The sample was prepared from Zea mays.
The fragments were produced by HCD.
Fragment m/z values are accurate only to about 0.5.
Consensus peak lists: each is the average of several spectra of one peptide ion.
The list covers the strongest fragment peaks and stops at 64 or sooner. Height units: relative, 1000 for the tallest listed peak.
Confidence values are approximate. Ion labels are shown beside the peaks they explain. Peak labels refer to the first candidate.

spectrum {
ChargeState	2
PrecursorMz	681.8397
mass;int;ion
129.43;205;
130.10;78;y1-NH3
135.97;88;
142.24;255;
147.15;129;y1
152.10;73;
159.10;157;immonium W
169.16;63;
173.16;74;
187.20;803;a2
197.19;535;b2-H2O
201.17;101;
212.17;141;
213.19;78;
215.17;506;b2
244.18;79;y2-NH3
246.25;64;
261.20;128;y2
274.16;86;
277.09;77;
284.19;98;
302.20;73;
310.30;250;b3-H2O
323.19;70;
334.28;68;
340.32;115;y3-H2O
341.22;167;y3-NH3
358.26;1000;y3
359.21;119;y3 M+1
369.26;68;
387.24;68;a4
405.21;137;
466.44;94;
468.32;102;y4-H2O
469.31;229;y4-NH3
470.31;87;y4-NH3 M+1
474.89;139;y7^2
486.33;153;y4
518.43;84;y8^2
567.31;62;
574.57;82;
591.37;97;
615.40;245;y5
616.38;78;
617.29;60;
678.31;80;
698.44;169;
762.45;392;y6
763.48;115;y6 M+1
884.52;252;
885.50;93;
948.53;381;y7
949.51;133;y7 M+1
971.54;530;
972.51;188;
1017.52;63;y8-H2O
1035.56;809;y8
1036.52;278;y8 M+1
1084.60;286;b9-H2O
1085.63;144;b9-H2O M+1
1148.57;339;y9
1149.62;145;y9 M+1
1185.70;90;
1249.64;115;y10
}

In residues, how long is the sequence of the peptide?
Residues: 11.

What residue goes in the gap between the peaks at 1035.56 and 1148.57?
A gap of 113.01 fits leucine or isoleucine (L/I), residue mass 113.08.

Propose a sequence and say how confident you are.
ITLSWM[Oxidation]EQPNK
Reliability: almost certain, 98%
Close rivals: none found

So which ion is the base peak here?
m/z 358.26 is labelled y3, which refers to the last 3 residues (PNK), charge 1+.

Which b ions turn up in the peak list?
b2.

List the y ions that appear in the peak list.
y1, y2, y3, y4, y5, y6, y7, y8, y9 and y10.